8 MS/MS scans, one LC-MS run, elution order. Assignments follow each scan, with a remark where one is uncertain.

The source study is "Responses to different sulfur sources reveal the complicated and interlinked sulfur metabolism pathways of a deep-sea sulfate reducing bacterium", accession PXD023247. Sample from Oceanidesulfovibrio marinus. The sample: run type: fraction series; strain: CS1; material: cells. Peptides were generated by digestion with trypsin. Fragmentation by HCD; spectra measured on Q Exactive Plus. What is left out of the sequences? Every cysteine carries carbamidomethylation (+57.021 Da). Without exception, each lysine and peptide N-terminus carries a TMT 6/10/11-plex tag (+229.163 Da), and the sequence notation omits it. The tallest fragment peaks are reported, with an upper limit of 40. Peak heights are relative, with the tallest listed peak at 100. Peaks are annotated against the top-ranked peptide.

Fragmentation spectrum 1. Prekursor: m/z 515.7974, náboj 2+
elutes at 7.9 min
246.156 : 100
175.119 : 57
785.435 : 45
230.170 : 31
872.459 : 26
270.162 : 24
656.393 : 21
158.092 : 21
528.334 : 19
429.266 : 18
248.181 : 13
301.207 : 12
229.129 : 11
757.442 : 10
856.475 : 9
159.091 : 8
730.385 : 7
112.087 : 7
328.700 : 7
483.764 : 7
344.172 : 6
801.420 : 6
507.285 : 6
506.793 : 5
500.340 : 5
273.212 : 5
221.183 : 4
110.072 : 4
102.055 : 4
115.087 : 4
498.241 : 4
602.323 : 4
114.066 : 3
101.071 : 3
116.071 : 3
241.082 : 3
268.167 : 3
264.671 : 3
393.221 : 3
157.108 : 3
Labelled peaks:
| m/z | ion |
|---|---|
| 175.119 | y1 +R |
| 246.156 | y2 +A |
| 602.323 | y5 +VQE |
| 730.385 | y6 +Q |
| 301.207 | b1 +A |
| 429.266 | b2 +Q |
| 528.334 | b3 +V |
| 656.393 | b4 +Q |
| 785.435 | b5 +E |
| 856.475 | b6 +A |
| 157.108 | y1-H2O |
| 158.092 | y1-NH3 |
| 229.129 | y2-NH3 |
| 273.212 | a1 |
| 500.340 | a3 |
| 757.442 | a5 |
| 506.793 | prec-H2O(2+) |
| 507.285 | prec-NH3(2+) |
| 101.071 | imm. Q |
| 102.055 | imm. E |
| 112.087 | imm. R-NH3 |
| 230.170 | whole tag |
Proposed peptide: AQVQEAR
P(correct): 99%
Elemental formula: C40[13C]4H76N13[15N]O14
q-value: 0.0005
Organism: Oceanidesulfovibrio marinus

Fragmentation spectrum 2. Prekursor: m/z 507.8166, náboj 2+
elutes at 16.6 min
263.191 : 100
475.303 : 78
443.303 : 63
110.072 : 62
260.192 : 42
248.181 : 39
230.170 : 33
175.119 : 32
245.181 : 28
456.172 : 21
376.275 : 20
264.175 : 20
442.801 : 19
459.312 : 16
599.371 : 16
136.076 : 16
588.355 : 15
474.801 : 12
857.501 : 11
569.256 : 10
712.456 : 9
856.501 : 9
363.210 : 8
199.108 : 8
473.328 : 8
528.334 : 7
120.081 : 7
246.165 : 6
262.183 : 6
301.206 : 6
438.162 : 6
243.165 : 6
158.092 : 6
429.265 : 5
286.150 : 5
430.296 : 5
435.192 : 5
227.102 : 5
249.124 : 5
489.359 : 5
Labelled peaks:
| m/z | ion |
|---|---|
| 175.119 | y1 +R |
| 301.206 | b1 +A |
| 429.265 | b2 +Q |
| 528.334 | b3 +V |
| 599.371 | b4 +A |
| 712.456 | b5 +L |
| 158.092 | y1-NH3 |
| 286.150 | y2-NH3 |
| 230.170 | whole tag |
Proposed peptide: AQVALQR
P(correct): 90%
Elemental formula: C41[13C]4H80N13[15N]O12
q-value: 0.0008
Organism: Oceanidesulfovibrio marinus

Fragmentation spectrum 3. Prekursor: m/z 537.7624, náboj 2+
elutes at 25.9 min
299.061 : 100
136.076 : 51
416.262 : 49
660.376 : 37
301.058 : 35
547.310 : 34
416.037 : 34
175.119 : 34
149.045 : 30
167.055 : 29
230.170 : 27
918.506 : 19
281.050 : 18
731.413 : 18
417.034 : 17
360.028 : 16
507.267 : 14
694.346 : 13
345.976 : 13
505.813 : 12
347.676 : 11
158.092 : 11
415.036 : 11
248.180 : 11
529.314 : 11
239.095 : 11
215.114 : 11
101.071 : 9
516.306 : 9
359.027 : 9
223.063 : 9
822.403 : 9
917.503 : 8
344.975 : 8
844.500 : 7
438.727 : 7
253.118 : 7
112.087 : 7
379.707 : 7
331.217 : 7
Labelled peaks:
| m/z | ion |
|---|---|
| 253.118 | y2 +YA |
| 547.310 | b3 +SVM |
| 694.346 | b4 +M[Oxidation] |
| 822.403 | b5 +Q |
| 101.071 | imm. Q |
| 136.076 | imm. Y |
| 230.170 | whole tag |
Proposed peptide: SVMM[Oxidation]QYA
P(correct): 90%
Elemental formula: C43[13C]4H76N9[15N]O14S2
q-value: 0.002
Likely also present: TITDALGR (2+), giving y1 175.119, y4 416.262, b4 660.376, b5 731.413, b6 844.500

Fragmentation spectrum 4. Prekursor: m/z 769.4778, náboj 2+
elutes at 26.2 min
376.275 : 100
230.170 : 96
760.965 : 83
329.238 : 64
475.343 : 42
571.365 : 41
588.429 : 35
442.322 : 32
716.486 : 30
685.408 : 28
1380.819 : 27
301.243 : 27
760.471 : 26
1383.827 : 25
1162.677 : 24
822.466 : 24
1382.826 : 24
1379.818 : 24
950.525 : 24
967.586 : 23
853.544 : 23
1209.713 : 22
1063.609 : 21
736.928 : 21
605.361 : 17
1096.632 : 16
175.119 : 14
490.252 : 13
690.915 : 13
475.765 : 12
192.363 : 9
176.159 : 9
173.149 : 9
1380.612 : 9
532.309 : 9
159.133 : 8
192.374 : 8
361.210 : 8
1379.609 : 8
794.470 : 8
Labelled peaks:
| m/z | ion |
|---|---|
| 376.275 | y1 +K |
| 475.343 | y2 +V |
| 588.429 | y3 +L |
| 716.486 | y4 +Q |
| 853.544 | y5 +H |
| 967.586 | y6 +N |
| 1096.632 | y7 +E |
| 1209.713 | y8 +L |
| 605.361 | y8(2+) |
| 329.238 | b1 +V |
| 442.322 | b2 +L |
| 571.365 | b3 +E |
| 685.408 | b4 +N |
| 822.466 | b5 +H |
| 950.525 | b6 +Q |
| 475.765 | b6(2+) |
| 1063.609 | b7 +L |
| 532.309 | b7(2+) |
| 1162.677 | b8 +V |
| 301.243 | a1 |
| 794.470 | a5 |
| 760.471 | prec-H2O(2+) |
| 760.965 | prec-NH3(2+) |
| 230.170 | whole tag |
Proposed peptide: VLENHQLVK
P(correct): 99%
Elemental formula: C64[13C]8H122N16[15N]2O18
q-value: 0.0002
Organism: Oceanidesulfovibrio marinus

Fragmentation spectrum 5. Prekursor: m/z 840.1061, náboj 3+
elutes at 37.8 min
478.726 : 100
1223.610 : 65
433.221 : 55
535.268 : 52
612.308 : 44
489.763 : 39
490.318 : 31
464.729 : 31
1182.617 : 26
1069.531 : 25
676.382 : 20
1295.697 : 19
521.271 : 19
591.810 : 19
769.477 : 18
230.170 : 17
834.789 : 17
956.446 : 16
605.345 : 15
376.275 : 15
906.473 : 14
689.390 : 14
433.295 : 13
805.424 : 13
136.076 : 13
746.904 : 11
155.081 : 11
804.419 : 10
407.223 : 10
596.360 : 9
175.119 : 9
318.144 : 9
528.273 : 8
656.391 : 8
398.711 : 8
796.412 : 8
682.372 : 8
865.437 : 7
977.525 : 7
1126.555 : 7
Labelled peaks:
| m/z | ion |
|---|---|
| 376.275 | y1 +K |
| 490.318 | y2 +N |
| 605.345 | y3 +D |
| 676.382 | y4 +A |
| 805.424 | y5 +E |
| 906.473 | y6 +T |
| 1126.555 | y8 +GY |
| 1223.610 | y9 +P |
| 612.308 | y9(2+) |
| 682.372 | b4 |
| 796.412 | b5 +N |
| 398.711 | b5(2+) |
| 956.446 | b6 +C |
| 478.726 | b6(2+) |
| 1069.531 | b7 +I |
| 535.268 | b7(2+) |
| 1182.617 | b8 +I |
| 591.810 | b8(2+) |
| 1295.697 | b9 +I |
| 155.081 | internal PG |
| 318.144 | internal PGY |
| 136.076 | imm. Y |
| 230.170 | whole tag |
Proposed peptide: HLSDNCIIIPGYTEADNK
P(correct): 98%
Elemental formula: C104[13C]8H178N26[15N]2O35S
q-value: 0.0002
Organism: Oceanidesulfovibrio marinus

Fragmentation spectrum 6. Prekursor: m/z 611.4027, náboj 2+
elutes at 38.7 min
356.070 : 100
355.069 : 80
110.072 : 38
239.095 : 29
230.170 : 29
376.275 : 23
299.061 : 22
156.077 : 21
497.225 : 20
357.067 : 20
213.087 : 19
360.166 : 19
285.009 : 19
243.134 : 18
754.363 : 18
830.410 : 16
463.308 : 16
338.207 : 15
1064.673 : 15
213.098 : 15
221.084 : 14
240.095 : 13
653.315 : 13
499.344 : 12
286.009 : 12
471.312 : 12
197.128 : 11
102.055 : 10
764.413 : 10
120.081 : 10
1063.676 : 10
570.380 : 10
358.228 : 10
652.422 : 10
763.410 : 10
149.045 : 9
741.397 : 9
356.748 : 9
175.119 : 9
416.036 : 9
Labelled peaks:
| m/z | ion |
|---|---|
| 376.275 | y1 +K |
| 652.422 | y3 +YL |
| 358.228 | b2 +GA |
| 471.312 | b3 +I |
| 570.380 | b4 +V |
| 230.170 | whole tag |
Proposed peptide: GAIVYLK
P(correct): 90%
Elemental formula: C53[13C]8H102N10[15N]2O13
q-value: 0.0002
Organism: Oceanidesulfovibrio marinus

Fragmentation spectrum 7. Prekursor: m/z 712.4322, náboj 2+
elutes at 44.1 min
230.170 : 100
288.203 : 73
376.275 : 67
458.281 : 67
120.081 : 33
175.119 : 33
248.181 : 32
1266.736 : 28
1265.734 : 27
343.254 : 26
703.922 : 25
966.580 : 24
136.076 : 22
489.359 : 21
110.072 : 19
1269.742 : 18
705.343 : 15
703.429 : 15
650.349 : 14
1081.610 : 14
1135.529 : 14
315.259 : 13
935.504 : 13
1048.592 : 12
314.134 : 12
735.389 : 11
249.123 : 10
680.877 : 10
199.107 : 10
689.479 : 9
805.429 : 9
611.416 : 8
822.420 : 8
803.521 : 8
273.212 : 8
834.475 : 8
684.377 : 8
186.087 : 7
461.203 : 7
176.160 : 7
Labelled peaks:
| m/z | ion |
|---|---|
| 376.275 | y1 +K |
| 489.359 | y2 +L |
| 689.479 | y4 +SL |
| 803.521 | y5 +N |
| 966.580 | y6 +Y |
| 1081.610 | y7 +D |
| 343.254 | b1 +L |
| 458.281 | b2 +D |
| 735.389 | b4 +YN |
| 822.420 | b5 +S |
| 935.504 | b6 +L |
| 1048.592 | b7 +L |
| 315.259 | a1 |
| 703.429 | prec-H2O(2+) |
| 703.922 | prec-NH3(2+) |
| 136.076 | imm. Y |
| 230.170 | whole tag |
Proposed peptide: LDYNSLLK
P(correct): 99%
Elemental formula: C60[13C]8H112N12[15N]2O18
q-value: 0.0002
Organism: Oceanidesulfovibrio marinus

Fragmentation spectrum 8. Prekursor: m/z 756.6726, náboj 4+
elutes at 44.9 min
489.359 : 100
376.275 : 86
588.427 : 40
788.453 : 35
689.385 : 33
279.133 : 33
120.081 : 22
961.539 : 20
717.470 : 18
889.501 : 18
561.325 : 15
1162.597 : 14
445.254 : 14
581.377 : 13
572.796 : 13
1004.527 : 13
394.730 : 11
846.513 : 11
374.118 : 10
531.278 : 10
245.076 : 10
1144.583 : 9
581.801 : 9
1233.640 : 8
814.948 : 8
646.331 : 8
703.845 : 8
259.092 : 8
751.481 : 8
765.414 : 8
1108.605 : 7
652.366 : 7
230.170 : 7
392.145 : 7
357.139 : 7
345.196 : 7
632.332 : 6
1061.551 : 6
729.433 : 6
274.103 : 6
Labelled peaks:
| m/z | ion |
|---|---|
| 581.377 | y5 |
| 751.481 | y7 +GI |
| 652.366 | b8(2+) |
| 765.414 | b10(2+) +PE |
| 814.948 | b11(2+) +V |
| 230.170 | whole tag |
Proposed peptide: STAIKDDNPEVM[Oxidation]AANQLGIPVIPR
P(correct): 60%
Likely also present: M[Oxidation]ALQVTDGTFDEEVLK (3+), giving y1 376.275, y2 489.359, b3 561.325, y3 588.427, b4 689.385, y4 717.470, b5 788.453, y5 846.513, b6 889.501, y6 961.539, b7 1004.527, b8 1061.551, y7 1108.605, b9 1162.597